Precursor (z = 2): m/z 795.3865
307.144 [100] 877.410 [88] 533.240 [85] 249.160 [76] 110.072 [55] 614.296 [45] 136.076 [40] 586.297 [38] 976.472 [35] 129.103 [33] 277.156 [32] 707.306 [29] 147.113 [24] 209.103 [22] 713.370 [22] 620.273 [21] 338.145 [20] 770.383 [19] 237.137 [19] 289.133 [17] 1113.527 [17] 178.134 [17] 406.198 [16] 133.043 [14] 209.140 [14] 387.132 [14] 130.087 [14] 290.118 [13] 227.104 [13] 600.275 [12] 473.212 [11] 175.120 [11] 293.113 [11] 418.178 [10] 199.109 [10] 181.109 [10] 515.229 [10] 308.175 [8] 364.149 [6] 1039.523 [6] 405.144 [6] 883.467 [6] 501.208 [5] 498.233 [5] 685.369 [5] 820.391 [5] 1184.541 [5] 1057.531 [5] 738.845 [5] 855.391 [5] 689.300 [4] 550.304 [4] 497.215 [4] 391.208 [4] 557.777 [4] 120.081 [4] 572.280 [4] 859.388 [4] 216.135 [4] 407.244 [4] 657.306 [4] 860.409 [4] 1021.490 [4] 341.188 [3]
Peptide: IYEAHVGISSPEC(+57.02)K
Est. probability: 99%
Elemental formula: C69H108N18O23S
Precursor error: +1.8 ppm
Backbone bonds with an ion: 12 of 13
Protein's organism: Neurospora crassa
Peak assignments: 147.113 y1 +K, 307.144 y2 +C(+57.02), 533.240 y4 +PE, 620.273 y5 +S, 707.306 y6 +S, 820.391 y7 +I, 877.410 y8 +G, 976.472 y9 +V, 1113.527 y10 +H, 657.306 y12++ +EA, 738.845 y13++ +Y, 277.156 b2 +IY, 406.198 b3 +E, 614.296 b5 +AH, 713.370 b6 +V, 770.383 b7 +G, 883.467 b8 +I, 1057.531 b10 +SS, 129.103 y1-H2O, 130.087 y1-NH3, 289.133 y2-H2O, 290.118 y2-NH3, 418.178 y3-H2O, 515.229 y4-H2O, 689.300 y6-H2O, 859.388 y8-H2O, 1039.523 b10-H2O, 249.160 a2, 586.297 a5, 685.369 a6, 181.109 int(AH-CO), 199.109 int(PE-CO), 209.103 int(AH), 209.140 int(HV-CO), 227.104 int(PE), 237.137 int(HV), 293.113 int(YE), 308.175 int(AHV), 338.145 int(EAH), 364.149 int(YEA), 387.132 int(PEC(+57.02)), 407.244 int(HVGI), 501.208 int(YEAH), 110.072 Imm-H, 133.043 Imm-C(cam), 136.076 Imm-Y

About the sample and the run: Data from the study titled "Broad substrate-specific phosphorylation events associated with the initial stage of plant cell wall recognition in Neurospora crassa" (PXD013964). The analysed material came from Neurospora crassa. Conditions of this sample: strain: FGSC 2489; genotype: wild type; medium: Vogel's salts, pre-grown on 2% sucrose; treatment: cellobiose; dose: 0.5%; time: 2 minute. The proteins underwent trypsin digestion. Measured on Q Exactive.